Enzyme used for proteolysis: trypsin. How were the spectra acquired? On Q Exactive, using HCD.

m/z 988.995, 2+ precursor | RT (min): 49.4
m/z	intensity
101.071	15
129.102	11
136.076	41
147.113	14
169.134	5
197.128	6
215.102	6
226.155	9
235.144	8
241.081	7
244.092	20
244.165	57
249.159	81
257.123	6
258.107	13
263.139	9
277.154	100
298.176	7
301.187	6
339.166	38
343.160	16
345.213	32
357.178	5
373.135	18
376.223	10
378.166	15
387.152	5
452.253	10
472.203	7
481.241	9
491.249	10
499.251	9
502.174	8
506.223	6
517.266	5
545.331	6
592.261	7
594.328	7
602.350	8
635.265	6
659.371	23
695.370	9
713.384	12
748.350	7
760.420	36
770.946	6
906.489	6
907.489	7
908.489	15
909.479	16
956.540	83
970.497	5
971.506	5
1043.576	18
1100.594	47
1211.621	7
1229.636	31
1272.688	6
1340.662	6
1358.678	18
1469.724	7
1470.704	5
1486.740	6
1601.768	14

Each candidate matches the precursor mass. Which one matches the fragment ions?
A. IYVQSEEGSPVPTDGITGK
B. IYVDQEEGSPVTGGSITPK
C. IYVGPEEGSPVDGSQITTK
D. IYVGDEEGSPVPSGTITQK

The peptide is IYVDQEEGSPVTGGSITPK (B).

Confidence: near certain
What each peak is: 277.154 b2, 956.540 y10, 249.159 a2, 244.165 y2, 1100.594 y12, 136.076 imm Y, 760.420 y8, 345.213 y3, 1229.636 y13, 659.371 y7, 244.092 internal-DQ, 1043.576 y11, 1358.678 y14, 373.135 internal-DQE, 343.160 internal-VDQ, 101.071 imm Q, 378.166 internal-YVD, 1601.768 y16, 147.113 y1, 258.107 internal-QE, 129.102 y1-H2O, 376.223 b3, 491.249 b4, 226.155 y2-H2O, 499.251 internal-PVTGGS, 263.139 internal-YV, 235.144 internal-YV-CO, 502.174 internal-DQEE, 602.350 y6, 472.203 internal-VDQE, 1211.621 y13-H2O, 298.176 internal-PVT, 748.350 b6, 197.128 internal-PV, 545.331 y5, 1486.740 y15, 506.223 internal-YVDQ, 215.102 internal-VD, 1340.662 y14-H2O, 387.152 internal-QEE, 169.134 internal-PV-CO